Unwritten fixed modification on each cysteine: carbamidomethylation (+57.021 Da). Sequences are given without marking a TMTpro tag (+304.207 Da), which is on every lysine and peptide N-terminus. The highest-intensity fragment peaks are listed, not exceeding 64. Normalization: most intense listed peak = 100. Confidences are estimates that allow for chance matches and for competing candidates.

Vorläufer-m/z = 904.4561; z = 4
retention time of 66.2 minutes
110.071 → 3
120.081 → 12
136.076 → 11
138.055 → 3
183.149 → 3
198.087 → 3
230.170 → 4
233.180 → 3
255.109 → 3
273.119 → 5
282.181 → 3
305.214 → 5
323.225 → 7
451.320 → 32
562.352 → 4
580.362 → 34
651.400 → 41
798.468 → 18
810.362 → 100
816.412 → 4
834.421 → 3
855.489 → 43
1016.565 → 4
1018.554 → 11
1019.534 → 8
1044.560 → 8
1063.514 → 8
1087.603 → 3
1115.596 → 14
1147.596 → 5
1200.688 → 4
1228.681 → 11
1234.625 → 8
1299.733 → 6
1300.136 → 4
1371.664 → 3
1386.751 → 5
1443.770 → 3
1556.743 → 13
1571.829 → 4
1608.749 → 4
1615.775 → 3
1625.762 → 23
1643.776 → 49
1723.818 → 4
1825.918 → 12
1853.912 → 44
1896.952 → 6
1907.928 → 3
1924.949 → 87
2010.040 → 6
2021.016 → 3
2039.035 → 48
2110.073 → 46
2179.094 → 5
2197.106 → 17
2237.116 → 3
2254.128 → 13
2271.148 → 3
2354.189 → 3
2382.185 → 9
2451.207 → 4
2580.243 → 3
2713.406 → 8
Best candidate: TCEDPRPPNGQSPIALASGQSEYGFAEK (prob. 99%)
PTMs: only the fixed ones
Formula: C144[13C]14H246N38[15N]4O52S
Mass error: -0.4 ppm
Backbone bonds with an ion: 15 of 27
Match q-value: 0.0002
Protein's organism: Rattus norvegicus
Stretches of unproven order: T1-D4, P5-R6, P7-N9, G10-Q11, P13-I14, L16-Q20
Matched peaks:
b4: 810.362
b15: 1924.949
b12: 1643.776
b14: 1853.912
y5: 855.489
y3: 651.400
y2: 580.362
y1: 451.320
b12-H2O: 1625.762
y4: 798.468
b11: 1556.743
a14: 1825.918
immonium F: 120.081
y6: 1018.554
immonium Y: 136.076
y8: 1234.625
b6: 1063.514
a15: 1896.952
y7: 1147.596
b18-NH3: 2179.094
intact tag: 305.214
internal GQS: 273.119
y2-H2O: 562.352
b21-NH3: 2451.207
b15-NH3: 1907.928
b22-NH3: 2580.243
b16-NH3: 2021.016
internal PIA: 282.181
a12: 1615.775
b9: 1371.664
internal GQS-H2O: 255.109

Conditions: Sample source (organism): Rattus norvegicus. The sample: material: hippocampus; time: aged (70 weeks old at start); tmt mix: ethanol gavage and water gavage rats; fraction: 20. The proteins underwent trypsin digestion. Measured on Q Exactive HF.